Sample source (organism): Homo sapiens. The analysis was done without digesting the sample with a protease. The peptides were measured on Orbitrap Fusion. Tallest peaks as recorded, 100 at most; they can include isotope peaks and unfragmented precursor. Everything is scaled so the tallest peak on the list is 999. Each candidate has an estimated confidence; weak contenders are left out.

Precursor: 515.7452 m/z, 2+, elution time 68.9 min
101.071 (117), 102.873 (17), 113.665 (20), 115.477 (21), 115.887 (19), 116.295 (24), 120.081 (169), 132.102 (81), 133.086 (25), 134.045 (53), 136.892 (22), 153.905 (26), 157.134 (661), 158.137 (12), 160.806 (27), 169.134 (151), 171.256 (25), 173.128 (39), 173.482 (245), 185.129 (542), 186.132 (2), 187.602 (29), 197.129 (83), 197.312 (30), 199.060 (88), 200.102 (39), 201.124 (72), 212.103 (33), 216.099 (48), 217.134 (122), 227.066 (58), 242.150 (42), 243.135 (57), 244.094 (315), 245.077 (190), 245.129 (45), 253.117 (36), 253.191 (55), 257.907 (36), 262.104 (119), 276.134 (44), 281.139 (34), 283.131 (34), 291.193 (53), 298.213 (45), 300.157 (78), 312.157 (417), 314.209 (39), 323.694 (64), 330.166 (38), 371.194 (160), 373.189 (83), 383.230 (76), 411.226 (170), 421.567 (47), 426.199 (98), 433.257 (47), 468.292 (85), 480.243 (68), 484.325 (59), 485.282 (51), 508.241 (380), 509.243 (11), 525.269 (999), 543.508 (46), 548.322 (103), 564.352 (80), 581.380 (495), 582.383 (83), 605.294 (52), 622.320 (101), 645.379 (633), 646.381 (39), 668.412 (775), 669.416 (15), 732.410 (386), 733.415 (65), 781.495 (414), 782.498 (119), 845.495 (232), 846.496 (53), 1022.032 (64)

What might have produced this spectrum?
#1 PVDVNPFQD (high)

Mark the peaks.
- Imm-Q, 101.071
- Imm-F, 120.081
- y1, 134.045
- a2, 169.134
- b2, 197.129
- y2-H2O, 244.094
- y2-NH3, 245.077
- y2, 262.104
- b3, 312.157
- internal PFQ, 373.189
- a4, 383.230
- b4, 411.226
- internal DVNP, 426.199
- b5-NH3, 508.241
- b5-NH3 13C, 509.243
- b5, 525.269
- b6-NH3, 605.294
- b6, 622.320

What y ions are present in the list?
y1 and y2.

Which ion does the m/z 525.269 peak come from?
The ion at m/z 525.269 is b5, corresponding to the first 5 residues (PVDVN), charge 1+.

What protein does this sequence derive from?
Secretory carrier-associated membrane protein 2 (SCAMP2, O15127), residues 12 to 20.

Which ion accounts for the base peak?
For m/z 525.269, the assignment is b5: the first 5 residues (PVDVN), charge 1+.